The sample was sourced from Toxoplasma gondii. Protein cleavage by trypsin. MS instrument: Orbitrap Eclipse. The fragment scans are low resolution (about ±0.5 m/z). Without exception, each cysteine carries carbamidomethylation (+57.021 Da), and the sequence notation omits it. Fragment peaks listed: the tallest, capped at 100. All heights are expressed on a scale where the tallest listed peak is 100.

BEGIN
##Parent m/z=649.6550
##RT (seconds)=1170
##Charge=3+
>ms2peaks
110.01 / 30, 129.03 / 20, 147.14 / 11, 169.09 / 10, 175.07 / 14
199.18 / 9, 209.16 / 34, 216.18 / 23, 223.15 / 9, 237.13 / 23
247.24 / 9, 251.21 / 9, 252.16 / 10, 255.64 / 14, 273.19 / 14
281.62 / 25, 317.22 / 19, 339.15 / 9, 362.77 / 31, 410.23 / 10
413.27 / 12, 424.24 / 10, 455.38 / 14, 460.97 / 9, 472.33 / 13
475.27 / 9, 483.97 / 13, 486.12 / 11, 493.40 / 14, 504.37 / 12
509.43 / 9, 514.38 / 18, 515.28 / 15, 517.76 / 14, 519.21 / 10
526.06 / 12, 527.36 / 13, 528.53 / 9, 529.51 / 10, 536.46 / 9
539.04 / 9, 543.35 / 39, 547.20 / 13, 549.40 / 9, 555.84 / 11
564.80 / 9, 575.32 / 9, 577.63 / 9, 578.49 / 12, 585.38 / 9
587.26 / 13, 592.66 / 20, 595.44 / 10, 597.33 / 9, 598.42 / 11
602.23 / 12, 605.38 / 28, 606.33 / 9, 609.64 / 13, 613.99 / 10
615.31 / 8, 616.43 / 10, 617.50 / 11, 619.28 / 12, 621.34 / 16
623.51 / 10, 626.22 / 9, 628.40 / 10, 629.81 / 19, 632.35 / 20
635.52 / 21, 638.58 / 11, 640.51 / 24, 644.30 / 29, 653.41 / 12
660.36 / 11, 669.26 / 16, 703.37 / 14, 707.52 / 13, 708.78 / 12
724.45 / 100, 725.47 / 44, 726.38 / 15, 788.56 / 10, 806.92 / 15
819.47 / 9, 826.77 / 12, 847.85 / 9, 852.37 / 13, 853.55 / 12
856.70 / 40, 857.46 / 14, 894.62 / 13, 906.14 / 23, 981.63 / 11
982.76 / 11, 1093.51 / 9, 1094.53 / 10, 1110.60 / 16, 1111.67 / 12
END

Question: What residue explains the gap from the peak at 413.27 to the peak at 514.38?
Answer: The gap amounts to 101.11; the matching residue is threonine (T) at residue mass 101.05.

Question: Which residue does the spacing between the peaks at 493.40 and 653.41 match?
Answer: The residue matching the gap of 160.01 is cysteine (C) with carbamidomethylation, residue mass 160.03.

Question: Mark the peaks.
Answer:
ion	m/z
y1	147.14
y3	413.27
y4	514.38
y8	894.62
y9	981.63
b2	251.21
b4	493.40
b5	653.41
b7	852.37
b8^2	483.97
b9^2	527.36
b10	1110.60
b10^2	555.84
a2	223.15
b6^2 or y6^2	362.77
y6 or b6	724.45
b10 13C	1111.67

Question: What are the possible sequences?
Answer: HINQCAQNSGLPLTHEK (firm)

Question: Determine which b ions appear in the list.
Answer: b2, b4, b5, b7, b8, b9 and b10.

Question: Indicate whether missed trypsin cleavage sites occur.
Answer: No, none.

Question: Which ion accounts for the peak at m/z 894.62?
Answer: The ion y8 gives the peak at m/z 894.62; it corresponds to the last 8 residues (GLPLTHEK), charge 1+.

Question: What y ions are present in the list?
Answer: y1, y3, y4, y8 and y9.